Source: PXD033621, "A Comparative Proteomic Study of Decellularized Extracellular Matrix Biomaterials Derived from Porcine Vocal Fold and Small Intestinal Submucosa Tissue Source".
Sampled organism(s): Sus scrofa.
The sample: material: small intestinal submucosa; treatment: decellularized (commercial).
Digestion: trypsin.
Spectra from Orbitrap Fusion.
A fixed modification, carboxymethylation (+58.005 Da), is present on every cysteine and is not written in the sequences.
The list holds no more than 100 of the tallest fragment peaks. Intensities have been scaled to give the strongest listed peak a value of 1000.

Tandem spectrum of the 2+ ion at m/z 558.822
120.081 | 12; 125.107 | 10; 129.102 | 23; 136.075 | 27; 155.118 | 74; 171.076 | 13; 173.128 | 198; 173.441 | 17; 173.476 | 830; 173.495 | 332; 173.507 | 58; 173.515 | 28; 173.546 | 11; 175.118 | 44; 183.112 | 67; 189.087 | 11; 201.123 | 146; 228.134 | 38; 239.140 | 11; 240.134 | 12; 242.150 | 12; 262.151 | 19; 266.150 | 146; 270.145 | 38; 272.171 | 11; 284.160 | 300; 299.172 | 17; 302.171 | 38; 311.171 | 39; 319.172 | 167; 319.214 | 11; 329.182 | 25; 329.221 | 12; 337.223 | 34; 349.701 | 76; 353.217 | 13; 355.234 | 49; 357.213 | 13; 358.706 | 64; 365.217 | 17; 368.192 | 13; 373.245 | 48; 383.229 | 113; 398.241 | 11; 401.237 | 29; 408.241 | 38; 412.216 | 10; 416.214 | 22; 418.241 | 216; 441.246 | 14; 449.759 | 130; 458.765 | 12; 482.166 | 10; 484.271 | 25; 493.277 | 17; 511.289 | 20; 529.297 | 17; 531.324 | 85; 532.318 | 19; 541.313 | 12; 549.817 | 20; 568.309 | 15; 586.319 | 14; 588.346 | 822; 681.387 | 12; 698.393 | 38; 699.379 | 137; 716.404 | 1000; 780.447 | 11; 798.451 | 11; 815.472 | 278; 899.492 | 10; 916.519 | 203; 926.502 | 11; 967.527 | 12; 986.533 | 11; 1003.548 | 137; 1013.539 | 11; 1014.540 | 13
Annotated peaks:
175.118,y1 +R
262.151,y2 +S
319.172,y3 +G
418.241,y4 +V
531.324,y5 +I
588.346,y6 +G
716.404,y7 +Q
358.706,y7++
815.472,y8 +V
408.241,y8++
916.519,y9 +T
458.765,y9++
1003.548,y10 +S
201.123,b2 +LS
302.171,b3 +T
401.237,b4 +V
529.297,b5 +Q
586.319,b6 +G
698.393,y7-H2O
699.379,y7-NH3
349.701,y7-H2O++
798.451,y8-NH3
899.492,y9-NH3
449.759,y9-H2O++
986.533,y10-NH3
493.277,y10-H2O++
183.112,b2-H2O
284.160,b3-H2O
383.229,b4-H2O
511.289,b5-H2O
568.309,b6-H2O
681.387,b7-H2O
173.128,a2
373.245,a4
549.817,p-H2O++
171.076,int(ST-H2O)
189.087,int(ST)
228.134,int(VQ)
299.172,int(QGI)
311.171,int(TVQ-H2O)
329.182,int(TVQ)
357.213,int(IVGS)
398.241,int(VQGI)
416.214,int(STVQ)
Best match: LSTVQGIVGSR
Certainty: 0.99
Could also be: nothing close
Modifications: none; Formula: C47H85N15O16; Intensity explained: 71%; Cleavages seen: 10 of 10; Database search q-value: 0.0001; Precursor neutral mass: 1115.629 Da; Order not shown by the fragments: none